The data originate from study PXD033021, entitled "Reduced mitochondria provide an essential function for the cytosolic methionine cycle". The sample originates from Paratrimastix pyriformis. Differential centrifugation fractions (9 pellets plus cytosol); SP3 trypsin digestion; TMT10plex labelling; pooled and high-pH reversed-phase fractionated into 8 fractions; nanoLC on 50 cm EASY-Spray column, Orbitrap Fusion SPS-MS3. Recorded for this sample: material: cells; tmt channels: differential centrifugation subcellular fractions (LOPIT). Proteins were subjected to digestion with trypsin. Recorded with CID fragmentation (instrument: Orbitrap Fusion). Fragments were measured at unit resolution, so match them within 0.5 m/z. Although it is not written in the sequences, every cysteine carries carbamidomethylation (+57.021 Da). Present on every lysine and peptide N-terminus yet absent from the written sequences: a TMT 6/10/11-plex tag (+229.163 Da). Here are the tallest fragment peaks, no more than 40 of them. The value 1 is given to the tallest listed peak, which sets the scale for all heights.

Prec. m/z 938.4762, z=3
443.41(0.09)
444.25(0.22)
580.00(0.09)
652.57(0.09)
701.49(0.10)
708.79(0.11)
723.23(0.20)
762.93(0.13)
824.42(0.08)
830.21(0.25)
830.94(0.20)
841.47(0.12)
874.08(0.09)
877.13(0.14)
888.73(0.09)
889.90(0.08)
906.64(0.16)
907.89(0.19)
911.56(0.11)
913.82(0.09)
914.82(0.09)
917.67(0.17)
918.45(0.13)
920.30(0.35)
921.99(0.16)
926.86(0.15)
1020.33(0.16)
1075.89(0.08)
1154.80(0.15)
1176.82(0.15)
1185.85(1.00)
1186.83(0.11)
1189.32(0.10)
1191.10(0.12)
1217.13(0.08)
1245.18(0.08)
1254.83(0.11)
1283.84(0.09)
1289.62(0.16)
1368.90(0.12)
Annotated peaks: 1185.85 y21++; 830.21 y14++; 444.25 b2+; 723.23 y12++; 1020.33 y8+; 1289.62 y11+; 1154.80 b9+; 1176.82 y21-H2O++; 762.93 b12++; 1368.90 b11+; 841.47 b6+; 1191.10 b20++; 1254.83 b21++; 888.73 b15-H2O++; 824.42 b6-NH3+
Suggested sequence: VDPATQVVDVDRPATPCTVEQMR
Estimated probability: 0.90
Mods: only the fixed ones
Formula: C115[13C]4H198N33[15N]O40S2
Calculated mass: 2812.4051 Da
Mass error: +0.6 ppm
Backbone bonds with an ion: 8 of 22
Measured neutral mass: 2812.407 Da
Residues the ladder does not order: V1-D2, P3-Q6, V7-D9, V10-D11, P13-T15, P16-E20, M22-R23